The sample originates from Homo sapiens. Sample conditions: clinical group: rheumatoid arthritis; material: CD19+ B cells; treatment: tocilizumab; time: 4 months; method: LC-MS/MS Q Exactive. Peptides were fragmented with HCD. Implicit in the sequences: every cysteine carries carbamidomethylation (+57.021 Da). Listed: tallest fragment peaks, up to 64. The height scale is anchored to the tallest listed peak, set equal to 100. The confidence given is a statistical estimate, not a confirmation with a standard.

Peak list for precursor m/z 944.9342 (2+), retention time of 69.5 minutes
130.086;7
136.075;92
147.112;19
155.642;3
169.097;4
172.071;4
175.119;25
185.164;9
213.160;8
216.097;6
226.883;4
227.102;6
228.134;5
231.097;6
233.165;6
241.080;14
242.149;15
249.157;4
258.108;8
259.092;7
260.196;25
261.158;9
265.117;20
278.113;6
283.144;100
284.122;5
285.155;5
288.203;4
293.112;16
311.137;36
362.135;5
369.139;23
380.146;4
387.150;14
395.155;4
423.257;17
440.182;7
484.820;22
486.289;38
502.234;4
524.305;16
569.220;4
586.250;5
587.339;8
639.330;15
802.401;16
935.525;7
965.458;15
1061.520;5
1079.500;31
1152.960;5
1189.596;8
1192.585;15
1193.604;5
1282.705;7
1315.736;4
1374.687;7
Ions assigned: {"147.112": "y1 +K", "260.196": "y2 +I", "423.257": "y3 +Y", "524.305": "y4 +T", "639.330": "y5 +D", "802.401": "y6 +Y", "965.458": "y7 +Y", "1079.500": "y8 +N", "1192.585": "y9 +I", "311.137": "b2 +FY", "440.182": "b3 +E", "569.220": "b4 +E", "130.086": "y1-17", "283.144": "a2", "228.134": "int IN", "231.097": "int EE-28", "241.080": "int EE-18", "242.149": "int QI", "258.108": "int EQ", "259.092": "int EE", "265.117": "int TY", "278.113": "int NY", "293.112": "int YE", "362.135": "int YDT-18", "369.139": "int EEQ-18", "380.146": "int YDT", "387.150": "int EEQ", "136.075": "imm(Y)"}
Peptide: FYEEQINYYDTYIK, probability 0.99
Elemental formula: C90H121N17O28 | Calculated mass: 1887.8567 Da | Share of listed intensity explained: 71% | Cleavages seen: 12 of 13 | Order taken from the database: F1-Y2